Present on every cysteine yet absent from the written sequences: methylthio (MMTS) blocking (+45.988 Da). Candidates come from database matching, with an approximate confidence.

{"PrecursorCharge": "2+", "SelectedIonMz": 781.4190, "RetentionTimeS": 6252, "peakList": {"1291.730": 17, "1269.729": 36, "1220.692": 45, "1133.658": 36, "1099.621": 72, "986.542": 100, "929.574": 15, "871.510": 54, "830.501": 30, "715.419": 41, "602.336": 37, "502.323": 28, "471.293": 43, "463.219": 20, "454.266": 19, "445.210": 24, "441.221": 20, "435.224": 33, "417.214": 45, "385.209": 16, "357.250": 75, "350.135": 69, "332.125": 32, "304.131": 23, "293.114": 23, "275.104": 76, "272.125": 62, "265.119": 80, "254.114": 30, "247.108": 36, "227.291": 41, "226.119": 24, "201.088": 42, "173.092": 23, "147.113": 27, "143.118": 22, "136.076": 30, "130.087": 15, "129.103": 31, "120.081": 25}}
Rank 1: EYGLIDGVIMNPLK 0.99
Calculated monoisotopic mass: 1560.8222 Da
Precursor error: +0.8 ppm
Bonds covered: 10 of 13
Measured neutral mass: 1560.823 Da
Identified fragments:
129.103	y1-H2O
130.087	y1-NH3
136.076	imm. Y
147.113	y1
265.119	a2
272.125	int(DGV)
275.104	b2-H2O
293.114	b2
332.125	b3-H2O
350.135	b3
357.250	y3
385.209	int(IDGV)
435.224	a4
445.210	b4-H2O
454.266	y4-NH3
463.219	b4
471.293	y4
602.336	y5
715.419	y6
871.510	y8
986.542	y9
1099.621	y10
1269.729	y12

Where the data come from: Sample organism: Arabidopsis thaliana. Conditions of this sample: strain: Col-0; material: seedlings, 7-day-old; extract: streptavidin pull-down of biotinylated proteins, on-bead trypsin digest. The digesting enzyme was trypsin. MS instrument: Orbitrap Exploris 480 | fragmentation: HCD.